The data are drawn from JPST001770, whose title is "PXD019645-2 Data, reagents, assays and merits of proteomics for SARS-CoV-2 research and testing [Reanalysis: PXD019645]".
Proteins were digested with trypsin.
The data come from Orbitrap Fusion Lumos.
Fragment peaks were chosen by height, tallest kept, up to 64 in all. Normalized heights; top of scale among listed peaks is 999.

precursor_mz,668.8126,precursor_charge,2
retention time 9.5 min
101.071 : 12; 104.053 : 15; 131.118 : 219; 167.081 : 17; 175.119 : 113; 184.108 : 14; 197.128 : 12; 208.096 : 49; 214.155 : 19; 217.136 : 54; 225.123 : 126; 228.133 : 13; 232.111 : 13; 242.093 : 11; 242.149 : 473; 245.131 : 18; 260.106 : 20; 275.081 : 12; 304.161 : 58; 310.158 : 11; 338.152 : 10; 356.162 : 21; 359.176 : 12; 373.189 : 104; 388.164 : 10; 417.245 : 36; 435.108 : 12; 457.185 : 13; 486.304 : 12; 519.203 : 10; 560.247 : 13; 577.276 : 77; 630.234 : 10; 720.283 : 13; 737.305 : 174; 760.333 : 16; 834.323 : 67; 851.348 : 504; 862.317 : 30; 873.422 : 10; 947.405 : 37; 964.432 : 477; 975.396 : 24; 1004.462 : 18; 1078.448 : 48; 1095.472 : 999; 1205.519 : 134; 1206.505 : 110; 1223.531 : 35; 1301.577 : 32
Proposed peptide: LQMLNC[Carbamidomethyl]C[Carbamidomethyl]IER (99%)
Formula: C53H93N17O17S3; Precursor mass error: +0.7 ppm; Share of listed intensity explained: 88%; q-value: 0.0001; Precursor neutral mass: 1335.611 Da; Order taken from the database: none
Marked peaks: 175.12 y1 | 304.16 y2 | 417.25 y3 | 577.28 y4 | 737.31 y5 | 851.35 y6 | 964.43 y7 | 1095.47 y8 | 1223.53 y9 | 242.15 b2 | 373.19 b3 | 560.25 y4-NH3 | 720.28 y5-NH3 | 834.32 y6-NH3 | 947.41 y7-NH3 | 1078.45 y8-NH3 | 1205.52 y9-H2O | 1206.51 y9-NH3 | 225.12 b2-NH3 | 356.16 b3-NH3 | 214.16 a2 | 217.14 ML-CO internal | 228.13 LN internal | 232.11 QM-CO internal | 245.13 ML internal | 260.11 QM internal | 275.08 NC[Carbamidomethyl] internal | 359.18 MLN internal | 388.16 LNC[Carbamidomethyl] internal | 435.11 NC[Carbamidomethyl]C[Carbamidomethyl] internal | 519.20 MLNC[Carbamidomethyl] internal | 101.07 Imm-Q | 104.05 Imm-M